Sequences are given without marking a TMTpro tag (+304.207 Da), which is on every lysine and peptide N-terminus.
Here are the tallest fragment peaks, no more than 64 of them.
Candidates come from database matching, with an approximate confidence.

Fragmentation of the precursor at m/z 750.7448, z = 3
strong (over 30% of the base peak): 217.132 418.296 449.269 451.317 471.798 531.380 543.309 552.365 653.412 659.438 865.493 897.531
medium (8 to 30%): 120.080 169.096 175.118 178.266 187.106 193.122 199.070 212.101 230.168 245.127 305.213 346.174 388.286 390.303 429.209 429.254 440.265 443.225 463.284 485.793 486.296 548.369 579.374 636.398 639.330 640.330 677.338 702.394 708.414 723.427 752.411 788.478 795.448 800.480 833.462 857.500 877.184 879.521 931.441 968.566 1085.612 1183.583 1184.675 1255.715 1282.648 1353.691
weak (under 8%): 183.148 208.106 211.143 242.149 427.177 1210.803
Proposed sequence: ILQES(+79.97)IDVAPFTTK
Confidence: near certain, 99%
Other contenders: none found
Chemical formula: C87[13C]14H167N18[15N]4O32P; Theoretical neutral mass: 2249.2205 Da; Mass error: -3.5 ppm; Matched intensity: 61%; Bonds covered: 11 of 13; Precursor neutral mass: 2249.213 Da; Order not shown by the fragments: S5-D7
Peak identities:
451.32  y1
552.37  y2
653.41  y3
800.48  y4
897.53  y5
449.27  y5^2+
968.57  y6
418.30  b1
531.38  b2
659.44  b3
788.48  b4
1183.58  b7
1282.65  b8
1353.69  b9
879.52  y5-18
440.27  y5-18^2+
857.50  b5-98
1085.61  b7-98
1184.68  b8-98
1255.72  b9-98
390.30  a1
169.10  int. AP
217.13  int. PF-28
242.15  int. LQ
245.13  int. PF
346.17  int. PFT
120.08  imm F
305.21  intact tag

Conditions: Conditions of this sample: fraction: 5. The protease here was trypsin. Fragmentation technique: HCD.